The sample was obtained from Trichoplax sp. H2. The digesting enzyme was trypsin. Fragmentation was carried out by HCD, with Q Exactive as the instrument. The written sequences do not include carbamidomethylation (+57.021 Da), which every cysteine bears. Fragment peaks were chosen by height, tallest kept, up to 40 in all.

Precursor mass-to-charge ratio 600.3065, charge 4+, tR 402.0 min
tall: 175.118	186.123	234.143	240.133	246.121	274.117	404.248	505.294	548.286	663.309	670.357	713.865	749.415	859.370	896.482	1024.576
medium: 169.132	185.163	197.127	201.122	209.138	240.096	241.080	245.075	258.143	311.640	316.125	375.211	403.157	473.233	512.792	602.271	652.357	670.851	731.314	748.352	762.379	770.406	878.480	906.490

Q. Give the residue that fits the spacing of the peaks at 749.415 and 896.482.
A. Taking the difference yields 147.067, in agreement with phenylalanine (F), residue mass 147.068.

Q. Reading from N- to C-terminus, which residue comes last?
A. K, that is, lysine.

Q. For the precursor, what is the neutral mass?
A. Take the m/z, subtract 1.00728, multiply what remains by 4, and you get 2397.197 Da.

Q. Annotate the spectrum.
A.
ion	m/z
y2 +SK	234.14
y4 +GL	404.25
y5 +T	505.29
y6 +F	652.36
y7 +P	749.42
y7²⁺	375.21
y8 +F	896.48
y9 +K	1024.58
y9²⁺	512.79
y11²⁺ +WE	670.36
y12²⁺ +S	713.87
y13²⁺ +L	770.41
b2 +GK	186.12
b5 +TGE	473.23
b6 +E	602.27
b7 +E	731.31
b8 +Q	859.37
y8-H2O	878.48
int. LS	201.12
int. EK-H2O	240.13
int. SW-CO	246.12
int. EK	258.14
int. SW	274.12
int. WE	316.13
int. SWE	403.16

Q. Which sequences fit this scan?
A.
1. GKTGEEEQLSWEKFPFTGLSK	0.99

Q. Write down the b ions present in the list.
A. b2, b5, b6, b7 and b8.